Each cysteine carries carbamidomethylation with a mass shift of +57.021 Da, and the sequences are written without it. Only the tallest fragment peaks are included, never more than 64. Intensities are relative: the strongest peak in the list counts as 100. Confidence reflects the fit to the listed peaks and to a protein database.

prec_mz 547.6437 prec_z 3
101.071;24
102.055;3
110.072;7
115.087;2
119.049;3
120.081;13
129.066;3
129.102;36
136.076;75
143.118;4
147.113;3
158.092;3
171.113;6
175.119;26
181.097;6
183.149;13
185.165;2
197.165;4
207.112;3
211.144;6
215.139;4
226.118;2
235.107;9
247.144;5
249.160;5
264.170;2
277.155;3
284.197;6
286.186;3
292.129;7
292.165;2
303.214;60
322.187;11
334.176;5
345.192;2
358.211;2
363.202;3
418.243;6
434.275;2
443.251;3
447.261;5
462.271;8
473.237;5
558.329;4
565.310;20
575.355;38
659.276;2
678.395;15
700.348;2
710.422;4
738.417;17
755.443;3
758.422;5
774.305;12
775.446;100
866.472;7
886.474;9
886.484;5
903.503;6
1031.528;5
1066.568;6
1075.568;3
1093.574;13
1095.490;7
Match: KYAVLYQPLFDKR (confident)
Modified residues: none | Molecular formula: C79H121N19O19 | Precursor error: +0.4 ppm | Matched intensity: 79% | Backbone bonds with an ion: 11 of 12 | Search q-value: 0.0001 | Protein: Nucleosome assembly protein 1-like 1 (NAP1L1, P55209) | Taxon: Homo sapiens | Precursor neutral mass: 1639.909 Da
Peak annotations: 175.12 is y1 | 303.21 is y2 | 418.24 is y3 | 565.31 is y4 | 678.40 is y5 | 775.45 is y6 | 903.50 is y7 | 1066.57 is y8 | 292.17 is b2 | 363.20 is b3 | 462.27 is b4 | 575.36 is b5 | 738.42 is b6 | 866.47 is b7 | 158.09 is y1-NH3 | 286.19 is y2-NH3 | 758.42 is y6-NH3 | 886.47 is y7-NH3 | 443.25 is y7-H2O 2+ | 345.19 is b3-H2O | 558.33 is b5-NH3 | 264.17 is a2 | 434.28 is a4 | 710.42 is a6 | 143.12 is internal AV-CO | 171.11 is internal AV | 183.15 is internal PL-CO | 207.11 is internal YA-CO | 211.14 is internal PL | 226.12 is internal QP | 235.11 is internal YA | 249.16 is internal LY-CO | 277.16 is internal LY | 284.20 is internal AVL | 292.13 is internal YQ | 334.18 is internal YAV | 358.21 is internal PLF | 447.26 is internal YAVL | 473.24 is internal PLFD | 101.07 is imm Q | 120.08 is imm F | 136.08 is imm Y

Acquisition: The sample was prepared from Homo sapiens. Sample details: strain: MCF7; material: whole cell lysate; extract: affinity pull-down on immobilised UNC0965 (biotinylated UNC0638). Digestion protease: trypsin. Note that the instrument was Q Exactive. Multiply charged fragments may be listed at their singly charged m/z, since the data were charge-deconvoluted.